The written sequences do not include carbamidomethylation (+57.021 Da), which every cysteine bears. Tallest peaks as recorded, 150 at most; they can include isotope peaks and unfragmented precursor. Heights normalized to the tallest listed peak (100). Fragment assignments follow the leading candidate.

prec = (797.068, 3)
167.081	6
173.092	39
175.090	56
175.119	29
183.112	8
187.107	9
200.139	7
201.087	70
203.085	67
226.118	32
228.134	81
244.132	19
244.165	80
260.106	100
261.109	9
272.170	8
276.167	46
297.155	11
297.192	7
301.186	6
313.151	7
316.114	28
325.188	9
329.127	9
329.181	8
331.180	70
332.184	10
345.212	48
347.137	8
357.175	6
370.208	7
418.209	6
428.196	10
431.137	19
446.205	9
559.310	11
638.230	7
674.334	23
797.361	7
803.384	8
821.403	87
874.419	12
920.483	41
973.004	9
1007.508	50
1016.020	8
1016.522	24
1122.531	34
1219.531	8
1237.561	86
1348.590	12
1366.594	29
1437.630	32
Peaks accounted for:
175.090,a(2)
175.119,y(1)
203.085,b(2)
226.118,int PGA
244.132,int GVS
260.106,b(3)
261.109,b(3) iso1
276.167,y(2)
313.151,int SPGA
325.188,int PGAV
418.209,a(5)
428.196,b(5)-H2O
446.205,b(5)
874.419,y(8)
1007.508,y(20)-NH3++
1016.020,y(20)++
Possible identities:
* MAGVSPGAVSFALNGRPGVSEETR [90%]
Modifications: none
Matched intensity: 33%
Bond coverage: 7 of 23
Precursor neutral mass: 2388.182 Da
Order not fixed by the main ion series: M1-A2, P6-R16, P17-E22
Probable second peptide in the scan: GVAEDDSVFDDVTPK (2+), giving b(3) 228.134, y(2) 244.165, y(3) 345.212, b(4) 357.175, y(5) 559.310, y(6) 674.334, y(7) 821.403, y(10) 1122.531, y(11) 1237.561, y(12) 1366.594, y(13) 1437.630

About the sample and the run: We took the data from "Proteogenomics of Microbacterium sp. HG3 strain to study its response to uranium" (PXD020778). Organism(s): Microbacterium sp. The peptides come from proteins digested with trypsin. Acquisition was done on Q Exactive HF.